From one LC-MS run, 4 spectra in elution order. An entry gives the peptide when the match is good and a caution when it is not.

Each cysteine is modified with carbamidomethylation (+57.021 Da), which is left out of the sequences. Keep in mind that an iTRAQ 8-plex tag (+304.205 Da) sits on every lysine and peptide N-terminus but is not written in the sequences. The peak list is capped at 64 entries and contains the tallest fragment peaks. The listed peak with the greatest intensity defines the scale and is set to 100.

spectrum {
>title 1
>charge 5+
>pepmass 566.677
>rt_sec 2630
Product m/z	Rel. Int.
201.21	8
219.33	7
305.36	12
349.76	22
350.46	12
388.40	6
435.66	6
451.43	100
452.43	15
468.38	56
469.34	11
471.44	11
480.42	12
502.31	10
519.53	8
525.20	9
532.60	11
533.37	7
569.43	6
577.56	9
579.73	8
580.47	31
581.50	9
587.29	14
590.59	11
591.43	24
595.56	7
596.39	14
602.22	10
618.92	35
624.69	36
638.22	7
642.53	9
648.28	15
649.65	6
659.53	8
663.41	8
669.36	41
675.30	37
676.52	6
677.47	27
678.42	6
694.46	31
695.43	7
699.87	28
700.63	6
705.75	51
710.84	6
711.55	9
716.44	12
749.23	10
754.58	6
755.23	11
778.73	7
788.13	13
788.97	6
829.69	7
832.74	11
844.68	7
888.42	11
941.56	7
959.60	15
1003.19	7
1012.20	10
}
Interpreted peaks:
- y1 +K, 451.43
- y2 +E, 580.47
- y3 +N, 694.46
- y6²⁺ +QW[Dioxidation]L, 577.56
- y12³⁺, 624.69
- y13³⁺ +A, 648.28
- y15³⁺ +GD, 705.75
- y17³⁺ +TM[Oxidation], 788.13
- b1 +Y, 468.38
- b2 +T, 569.43
- b3 +M[Oxidation], 716.44
- b5 +GD, 888.42
- b6 +A, 959.60
- b6²⁺, 480.42
- b14²⁺, 1012.20
- y3-NH3, 677.47
- b6-H2O, 941.56
- b14-H2O²⁺, 1003.19
- y1 iso1, 452.43
- b1 iso1, 469.34
- y2 iso1, 581.50
- y3-NH3 iso1, 678.42
- y3 iso1, 695.43
Rank 1: YTM[Oxidation]GDAPDFDRSQW[Dioxidation]LNEK [medium]

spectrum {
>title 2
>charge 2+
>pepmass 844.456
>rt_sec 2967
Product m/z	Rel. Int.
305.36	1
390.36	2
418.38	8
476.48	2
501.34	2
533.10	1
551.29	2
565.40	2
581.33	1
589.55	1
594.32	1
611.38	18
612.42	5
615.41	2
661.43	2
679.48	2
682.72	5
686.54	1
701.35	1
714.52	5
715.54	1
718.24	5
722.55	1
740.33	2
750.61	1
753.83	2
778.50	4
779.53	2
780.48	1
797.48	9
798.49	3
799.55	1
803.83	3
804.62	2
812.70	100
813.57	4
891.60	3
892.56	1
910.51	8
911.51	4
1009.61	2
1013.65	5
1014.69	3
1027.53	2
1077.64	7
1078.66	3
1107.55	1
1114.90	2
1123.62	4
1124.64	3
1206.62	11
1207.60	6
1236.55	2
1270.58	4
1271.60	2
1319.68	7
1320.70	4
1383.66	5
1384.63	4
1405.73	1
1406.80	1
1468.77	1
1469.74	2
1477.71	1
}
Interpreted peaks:
- y5, 611.38
- y6 +E, 740.33
- y7 +G, 797.48
- y8 +I, 910.51
- y9 +V, 1009.61
- y10 +N, 1123.62
- y11 +M[Oxidation], 1270.58
- b1 +I, 418.38
- b4 +M[Oxidation]NV, 778.50
- b5 +I, 891.60
- b7 +GE, 1077.64
- b3-H2O, 661.43
- y5 iso1, 612.42
- b4 iso1, 779.53
- y7 iso1, 798.49
- y8 iso1, 911.51
- b7 iso1, 1078.66
- y10 iso1, 1124.64
- y11 iso1, 1271.60
Rank 1: IM[Oxidation]NVIGEPID[Dehydrated]ER [medium]; or IM[Oxidation]NVIGEPIDE[Dehydrated]R [very low]

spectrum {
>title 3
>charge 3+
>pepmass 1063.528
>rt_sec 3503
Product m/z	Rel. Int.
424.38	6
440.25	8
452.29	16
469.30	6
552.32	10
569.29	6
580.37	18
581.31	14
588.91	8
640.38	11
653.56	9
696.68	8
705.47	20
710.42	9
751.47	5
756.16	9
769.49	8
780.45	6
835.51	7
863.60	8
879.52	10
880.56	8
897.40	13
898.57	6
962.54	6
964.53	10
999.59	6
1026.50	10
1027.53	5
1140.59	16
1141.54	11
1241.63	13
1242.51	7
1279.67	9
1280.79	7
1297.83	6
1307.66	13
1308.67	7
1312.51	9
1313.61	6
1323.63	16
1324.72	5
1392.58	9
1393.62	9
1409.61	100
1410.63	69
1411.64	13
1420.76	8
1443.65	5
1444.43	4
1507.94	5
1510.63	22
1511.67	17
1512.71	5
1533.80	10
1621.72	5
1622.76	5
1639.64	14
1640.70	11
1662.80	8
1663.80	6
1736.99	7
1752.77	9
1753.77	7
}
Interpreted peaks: none made
Rank 1: unassigned

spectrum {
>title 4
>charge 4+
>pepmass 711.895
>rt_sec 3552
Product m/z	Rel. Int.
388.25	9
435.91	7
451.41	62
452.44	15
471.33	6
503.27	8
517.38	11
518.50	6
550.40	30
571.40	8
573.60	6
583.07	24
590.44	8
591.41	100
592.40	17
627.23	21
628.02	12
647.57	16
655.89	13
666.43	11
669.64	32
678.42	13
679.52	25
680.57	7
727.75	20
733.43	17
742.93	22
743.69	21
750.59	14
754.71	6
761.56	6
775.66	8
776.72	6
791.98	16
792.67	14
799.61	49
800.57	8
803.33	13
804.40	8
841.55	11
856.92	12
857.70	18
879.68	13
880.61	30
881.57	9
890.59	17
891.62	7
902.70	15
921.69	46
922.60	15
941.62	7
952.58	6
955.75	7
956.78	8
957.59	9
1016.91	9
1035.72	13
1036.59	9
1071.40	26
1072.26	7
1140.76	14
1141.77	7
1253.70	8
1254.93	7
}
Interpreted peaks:
- y1 +K, 451.41
- y3 +GT[Dehydrated], 591.41
- y5 +AI, 775.66
- y5²⁺, 388.25
- y6 +D, 890.59
- y11²⁺, 754.71
- y15²⁺, 952.58
- b4, 733.43
- b5²⁺ +H, 435.91
- b6 +A, 941.62
- b6²⁺, 471.33
- b10²⁺, 669.64
- b11²⁺ +F, 742.93
- b12²⁺ +I, 799.61
- b13²⁺ +D, 856.92
- b14²⁺ +E, 921.69
- b16²⁺ +ID, 1035.72
- b17²⁺ +A, 1071.40
- y2-NH3, 517.38
- y1 iso1, 452.44
- y3 iso1, 592.40
- y6 iso1, 891.62
Rank 1: VAEEHAPSIVFIDEIDAIGT[Dehydrated]K [fairly high]
PTMs: dehydration on T20
Cleavages seen: 13 of 20
Protein match: 26S proteasome regulatory subunit 4 (Psmc1, P62193)

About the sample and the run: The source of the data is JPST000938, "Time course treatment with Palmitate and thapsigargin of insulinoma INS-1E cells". Origin (species): Rattus rattus. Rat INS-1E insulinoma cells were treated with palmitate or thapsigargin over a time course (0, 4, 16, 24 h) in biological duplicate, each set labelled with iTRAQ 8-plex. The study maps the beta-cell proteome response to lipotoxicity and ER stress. Experimental condition: material: INS-1E insulinoma cells; strain: INS-1E. The digesting enzyme was trypsin. The instrument was LTQ Orbitrap Velos, and the fragmentation method was CID. Fragments were measured at unit resolution, so match them within 0.5 m/z.